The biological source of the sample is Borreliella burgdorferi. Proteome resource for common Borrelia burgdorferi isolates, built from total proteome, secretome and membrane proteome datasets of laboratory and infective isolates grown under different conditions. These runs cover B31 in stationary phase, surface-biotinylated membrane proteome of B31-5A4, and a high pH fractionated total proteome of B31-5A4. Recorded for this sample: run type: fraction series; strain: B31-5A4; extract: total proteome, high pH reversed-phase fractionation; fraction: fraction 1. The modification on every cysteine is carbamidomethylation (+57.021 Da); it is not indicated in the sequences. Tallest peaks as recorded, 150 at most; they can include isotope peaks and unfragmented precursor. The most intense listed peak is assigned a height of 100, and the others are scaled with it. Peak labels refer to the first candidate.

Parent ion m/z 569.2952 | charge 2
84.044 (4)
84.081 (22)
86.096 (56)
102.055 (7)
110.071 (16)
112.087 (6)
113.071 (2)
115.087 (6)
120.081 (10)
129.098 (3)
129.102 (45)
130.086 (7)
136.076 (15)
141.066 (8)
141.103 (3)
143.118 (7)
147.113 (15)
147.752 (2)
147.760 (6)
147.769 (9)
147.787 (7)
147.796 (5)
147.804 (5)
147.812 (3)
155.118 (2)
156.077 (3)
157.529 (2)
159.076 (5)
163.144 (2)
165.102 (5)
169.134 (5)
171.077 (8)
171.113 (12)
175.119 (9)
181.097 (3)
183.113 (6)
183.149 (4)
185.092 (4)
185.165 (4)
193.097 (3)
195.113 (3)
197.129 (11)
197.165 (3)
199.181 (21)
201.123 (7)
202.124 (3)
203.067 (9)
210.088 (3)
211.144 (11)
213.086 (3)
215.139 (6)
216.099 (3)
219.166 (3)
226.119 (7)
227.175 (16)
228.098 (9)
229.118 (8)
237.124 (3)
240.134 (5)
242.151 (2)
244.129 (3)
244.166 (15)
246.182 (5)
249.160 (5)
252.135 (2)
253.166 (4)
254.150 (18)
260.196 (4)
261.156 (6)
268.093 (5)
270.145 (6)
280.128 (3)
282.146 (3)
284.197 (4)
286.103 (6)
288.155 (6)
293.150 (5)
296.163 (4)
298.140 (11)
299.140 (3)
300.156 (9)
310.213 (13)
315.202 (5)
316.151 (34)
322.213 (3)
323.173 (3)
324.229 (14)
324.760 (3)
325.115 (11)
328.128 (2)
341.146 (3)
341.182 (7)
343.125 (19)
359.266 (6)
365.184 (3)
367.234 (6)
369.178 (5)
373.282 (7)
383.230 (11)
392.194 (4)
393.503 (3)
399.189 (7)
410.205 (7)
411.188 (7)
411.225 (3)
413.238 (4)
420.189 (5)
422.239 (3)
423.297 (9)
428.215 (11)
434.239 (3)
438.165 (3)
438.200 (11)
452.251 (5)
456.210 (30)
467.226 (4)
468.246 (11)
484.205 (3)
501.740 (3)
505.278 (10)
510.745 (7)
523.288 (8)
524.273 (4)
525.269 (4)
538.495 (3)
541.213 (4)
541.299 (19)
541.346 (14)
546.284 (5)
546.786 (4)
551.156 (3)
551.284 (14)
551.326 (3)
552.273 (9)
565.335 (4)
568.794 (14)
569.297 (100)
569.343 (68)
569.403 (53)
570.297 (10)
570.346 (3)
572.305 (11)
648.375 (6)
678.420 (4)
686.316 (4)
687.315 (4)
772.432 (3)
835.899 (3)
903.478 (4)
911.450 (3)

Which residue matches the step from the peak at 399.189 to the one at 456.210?
It works out to 57.021, which fits glycine (G) (residue mass 57.021).

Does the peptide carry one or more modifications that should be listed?
Yes; acetylation on the N-terminus and phosphorylation on T8.

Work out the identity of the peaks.
84.04: imm. E-18
84.08: imm. K-17
86.10: imm. L/I
102.06: imm. E
129.10: y(1)-18
130.09: y(1)-17
147.11: y(1)
268.09: b(2)-18
286.10: b(2)
328.13: y(2)
399.19: b(3)
428.22: a(4)
438.20: b(4)-18
456.21: b(4)
551.28: b(5)-18
552.27: b(5)-17
569.30: p^2+

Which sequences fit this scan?
#1 [Acetyl]-NEIGLIKT[Phospho]K	99%

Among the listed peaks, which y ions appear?
y1 and y2.

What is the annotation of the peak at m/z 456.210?
The peak at m/z 456.210 comes from b(4), that is, the first 4 residues (NEIG), charge 1+.

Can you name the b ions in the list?
b2, b3 and b4.

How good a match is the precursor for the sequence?
The calculated m/z comes out at 569.2994, for an error of -7.4 ppm.